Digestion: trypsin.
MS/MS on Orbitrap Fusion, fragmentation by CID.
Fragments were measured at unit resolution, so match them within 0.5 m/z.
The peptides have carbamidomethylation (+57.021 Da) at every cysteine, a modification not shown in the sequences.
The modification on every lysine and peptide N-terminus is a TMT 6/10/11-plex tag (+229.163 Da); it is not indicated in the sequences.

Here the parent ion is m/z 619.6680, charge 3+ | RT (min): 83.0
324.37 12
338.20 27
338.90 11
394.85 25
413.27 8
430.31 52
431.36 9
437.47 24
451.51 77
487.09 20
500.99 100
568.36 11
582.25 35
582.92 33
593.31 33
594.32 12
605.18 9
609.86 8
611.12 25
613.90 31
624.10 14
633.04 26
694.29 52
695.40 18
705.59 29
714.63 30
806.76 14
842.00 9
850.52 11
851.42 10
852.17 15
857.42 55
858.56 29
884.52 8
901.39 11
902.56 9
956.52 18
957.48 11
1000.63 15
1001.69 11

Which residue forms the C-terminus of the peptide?
The residue is arginine (R).

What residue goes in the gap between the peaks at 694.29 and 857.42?
The spacing comes out at 163.13. That corresponds to tyrosine (Y), residue mass 163.06.

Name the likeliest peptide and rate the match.
1. RCELLVYTYPSAR: almost certain, 99%

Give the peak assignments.
430.31 y4; 593.31 y5; 694.29 y6; 857.42 y7; 956.52 y8; 338.20 b3^2; 394.85 b4^2; 901.39 b5; 451.51 b5^2; 1000.63 b6; 500.99 b6^2; 582.25 b7^2; 633.04 b8^2; 714.63 b9^2; 806.76 b11^2; 842.00 b12^2; 413.27 y4-NH3; 884.52 b5-NH3; 624.10 b8-H2O^2; 705.59 b9-H2O^2; 613.90 precursor-H2O^3; 431.36 y4+i; 594.32 y5+i; 695.40 y6+i; 858.56 y7+i; 957.48 y8+i; 1001.69 b6+i